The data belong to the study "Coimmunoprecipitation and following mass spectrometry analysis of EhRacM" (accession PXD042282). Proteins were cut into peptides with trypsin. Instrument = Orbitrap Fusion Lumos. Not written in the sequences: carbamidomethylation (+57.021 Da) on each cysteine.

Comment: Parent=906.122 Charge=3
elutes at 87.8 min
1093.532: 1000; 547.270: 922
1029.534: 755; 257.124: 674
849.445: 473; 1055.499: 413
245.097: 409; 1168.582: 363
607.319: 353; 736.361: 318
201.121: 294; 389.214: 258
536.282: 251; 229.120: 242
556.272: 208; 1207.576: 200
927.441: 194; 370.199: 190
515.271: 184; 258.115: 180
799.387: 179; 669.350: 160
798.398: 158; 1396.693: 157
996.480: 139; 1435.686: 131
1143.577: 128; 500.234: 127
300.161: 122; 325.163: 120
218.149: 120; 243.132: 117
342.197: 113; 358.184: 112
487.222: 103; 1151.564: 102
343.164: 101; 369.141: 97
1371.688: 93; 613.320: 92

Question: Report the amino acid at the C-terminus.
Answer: K (lysine).

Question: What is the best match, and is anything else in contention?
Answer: AGQLGELEEQLIDLNPM[Oxidation]LEAFGNAK (near certain)

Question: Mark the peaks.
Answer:
201.12 y2-NH3+
218.15 y2+
229.12 int(ID)
243.13 int(EL)
245.10 int(PM[Oxidation])
257.12 b3+
389.21 y4+
487.22 int(PM[Oxidation]LE)
500.23 int(LEEQ)
515.27 y10-CH4SO++
536.28 y5+
547.27 y10++
556.27 b6+
607.32 y6+
669.35 b7+
736.36 y7+
798.40 b8+
849.45 y8+
927.44 b9+
996.48 y9+
1029.53 y10-CH4SO+
1055.50 b10+
1093.53 y10+
1143.58 y11-CH4SO+
1151.56 b11-NH3+
1168.58 b11+
1207.58 y11+
1371.69 y13-CH4SO+
1396.69 b13+
1435.69 y13+

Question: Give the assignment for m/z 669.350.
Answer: At m/z 669.350: b7+, corresponding to the first 7 residues (AGQLGEL), charge 1+.